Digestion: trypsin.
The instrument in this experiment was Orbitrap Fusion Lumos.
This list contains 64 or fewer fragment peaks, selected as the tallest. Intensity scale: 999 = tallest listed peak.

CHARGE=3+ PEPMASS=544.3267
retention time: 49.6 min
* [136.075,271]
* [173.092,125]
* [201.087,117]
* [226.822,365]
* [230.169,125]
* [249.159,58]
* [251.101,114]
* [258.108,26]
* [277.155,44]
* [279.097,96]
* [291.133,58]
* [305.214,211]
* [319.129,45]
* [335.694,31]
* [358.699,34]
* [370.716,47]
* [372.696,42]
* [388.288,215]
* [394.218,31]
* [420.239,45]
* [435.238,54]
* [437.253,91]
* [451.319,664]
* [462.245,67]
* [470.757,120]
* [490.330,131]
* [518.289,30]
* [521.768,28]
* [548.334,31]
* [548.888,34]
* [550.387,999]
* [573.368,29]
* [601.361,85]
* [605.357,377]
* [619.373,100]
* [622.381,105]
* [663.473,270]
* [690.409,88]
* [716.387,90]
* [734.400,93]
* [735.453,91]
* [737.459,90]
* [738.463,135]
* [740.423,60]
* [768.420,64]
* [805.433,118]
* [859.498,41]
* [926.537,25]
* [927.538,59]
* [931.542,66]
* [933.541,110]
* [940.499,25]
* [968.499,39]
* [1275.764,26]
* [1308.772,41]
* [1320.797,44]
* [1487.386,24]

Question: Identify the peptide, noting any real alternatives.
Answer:
1. AEGK(tmtpro)DYIVK(tmtpro) 0.99

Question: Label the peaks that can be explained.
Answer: y(1) = 451.319 | y(2) = 550.387 | y(3) = 663.473 | b(2) = 201.087 | b(3) = 258.108 | b(4) = 690.409 | b(5) = 805.433 | b(6) = 968.499 | b(5)-H2O++ = 394.218 | a(2) = 173.092 | a(6) = 940.499 | int(YI-CO) = 249.159 | int(DY-CO) = 251.101 | int(YI) = 277.155 | int(DY) = 279.097 | int(GK(tmtpro)) = 490.330 | int(K(tmtpro)D) = 548.334 | int(EGK(tmtpro)-H2O) = 601.361 | int(GK(tmtpro)D) = 605.357 | int(EGK(tmtpro)) = 619.373 | int(EGK(tmtpro)D) = 734.400 | int(GK(tmtpro)DY) = 768.420 | imm. Y = 136.075 | tag ion = 305.214

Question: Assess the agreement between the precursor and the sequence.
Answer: We calculate m/z 544.3268, so the error is -0.3 ppm.